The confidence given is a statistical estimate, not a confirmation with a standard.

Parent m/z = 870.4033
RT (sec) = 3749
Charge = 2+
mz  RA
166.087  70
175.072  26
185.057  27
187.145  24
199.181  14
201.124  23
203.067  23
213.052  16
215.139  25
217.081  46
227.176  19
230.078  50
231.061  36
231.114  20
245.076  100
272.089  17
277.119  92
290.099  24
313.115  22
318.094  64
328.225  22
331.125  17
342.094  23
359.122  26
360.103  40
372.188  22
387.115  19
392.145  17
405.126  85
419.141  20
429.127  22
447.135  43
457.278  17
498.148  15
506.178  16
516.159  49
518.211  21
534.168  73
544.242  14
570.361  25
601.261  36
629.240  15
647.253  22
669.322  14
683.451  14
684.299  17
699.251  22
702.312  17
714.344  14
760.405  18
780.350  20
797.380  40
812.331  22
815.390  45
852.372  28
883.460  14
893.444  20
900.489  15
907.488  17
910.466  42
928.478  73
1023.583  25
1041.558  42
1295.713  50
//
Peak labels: y1 at 166.087; y6 at 699.251; y7 at 812.331; b2 at 230.078; b3 at 359.122; b4 at 601.261; b5 at 702.312; b6 at 815.390; b7 at 928.478; b8 at 1041.558; y2-H2O at 277.119; y3-H2O at 392.145; b2-NH3 at 213.052; b3-NH3 at 342.094; b5-H2O at 684.299; b6-H2O at 797.380; b7-H2O at 910.466; b12-H2O^2 at 714.344; a3 at 331.125; internal SSD-H2O at 272.089; internal SSD at 290.099; internal SDD at 318.094; internal TLL at 328.225; internal DDE at 360.103; internal SSDD at 405.126; internal SDDE at 447.135; internal K[GG]TL at 457.278; internal K[GG]TLL at 570.361
Suggested sequence: DNEK[GG]TLLLSSDDEF, 0.99
Modified residues: a diglycine remnant of ubiquitin on K4
Chemical formula: C73H114N18O31
Calculated mass: 1738.7897 Da
Explained intensity: 52%
Cleavages seen: 8 of 13
Protein match: Transmembrane protein 184B (TMEM184B, Q9Y519)
Location: 394-407

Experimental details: The sample under study is from Homo sapiens. Sample details: strain: HAP1; material: cells; dose: 5 µM; time: 4 hours; extract: diGly (ubiquitin remnant) peptide enrichment. The digestion used trypsin. Setup: Q Exactive Plus, HCD.